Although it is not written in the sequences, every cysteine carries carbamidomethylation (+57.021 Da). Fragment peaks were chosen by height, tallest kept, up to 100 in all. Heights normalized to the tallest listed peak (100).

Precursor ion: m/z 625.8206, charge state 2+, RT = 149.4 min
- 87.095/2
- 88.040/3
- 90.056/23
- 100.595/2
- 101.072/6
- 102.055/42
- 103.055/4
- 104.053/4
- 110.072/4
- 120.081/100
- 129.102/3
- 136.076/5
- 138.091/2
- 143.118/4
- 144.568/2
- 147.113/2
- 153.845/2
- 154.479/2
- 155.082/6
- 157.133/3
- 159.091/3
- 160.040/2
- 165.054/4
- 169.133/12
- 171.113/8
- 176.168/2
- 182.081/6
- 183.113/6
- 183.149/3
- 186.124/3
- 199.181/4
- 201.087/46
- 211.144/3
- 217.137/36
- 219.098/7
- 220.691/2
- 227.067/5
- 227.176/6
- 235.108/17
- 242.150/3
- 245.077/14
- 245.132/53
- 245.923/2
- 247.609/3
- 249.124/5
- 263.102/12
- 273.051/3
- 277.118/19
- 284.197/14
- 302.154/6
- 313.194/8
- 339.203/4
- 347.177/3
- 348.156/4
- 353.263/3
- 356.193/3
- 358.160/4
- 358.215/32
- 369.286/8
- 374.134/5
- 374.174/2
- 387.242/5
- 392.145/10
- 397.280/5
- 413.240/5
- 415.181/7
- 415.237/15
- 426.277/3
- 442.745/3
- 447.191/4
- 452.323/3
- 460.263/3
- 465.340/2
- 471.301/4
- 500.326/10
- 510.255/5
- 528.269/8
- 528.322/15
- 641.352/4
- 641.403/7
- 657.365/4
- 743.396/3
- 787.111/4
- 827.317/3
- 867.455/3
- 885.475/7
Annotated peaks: immonium D at 88.04 | y1 at 90.06 | immonium E at 102.06 | immonium M at 104.05 | immonium F at 120.08 | int. LG-CO at 143.12 | int. LG at 171.11 | int. LL-CO at 199.18 | y2-H2O at 201.09 | a2 at 217.14 | y2 at 219.10 | int. ED-H2O at 227.07 | int. LL at 227.18 | int. DF-CO at 235.11 | int. ED at 245.08 | b2 at 245.13 | int. FE-CO at 249.12 | int. DF at 263.10 | int. FE at 277.12 | int. LLG at 284.20 | y3-H2O at 348.16 | int. LED at 358.16 | b3 at 358.22 | int. EDF-H2O at 374.13 | int. EDF at 392.15 | int. LLGL at 397.28 | int. LGLE at 413.24 | int. GLED at 415.18 | int. MLLG at 415.24 | b4 at 471.30 | a5 at 500.33 | b5 at 528.32 | b6 at 641.40 | b8 at 885.48
Interpretation: IMLLGLEDFEA
Certainty: almost certain, 99%
Modified residues: none; Chemical formula: C57H91N11O18S; Calculated monoisotopic mass: 1249.6264 Da; Error: +0.2 ppm; Share of listed intensity explained: 74%; Backbone bonds with an ion: 8 of 10; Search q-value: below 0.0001; Order not fixed by the main ion series: I1-M2, E7-D8

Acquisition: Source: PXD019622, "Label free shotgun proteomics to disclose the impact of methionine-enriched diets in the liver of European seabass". Taxon: Dicentrarchus labrax. Cleaved with trypsin. MS used: Q Exactive.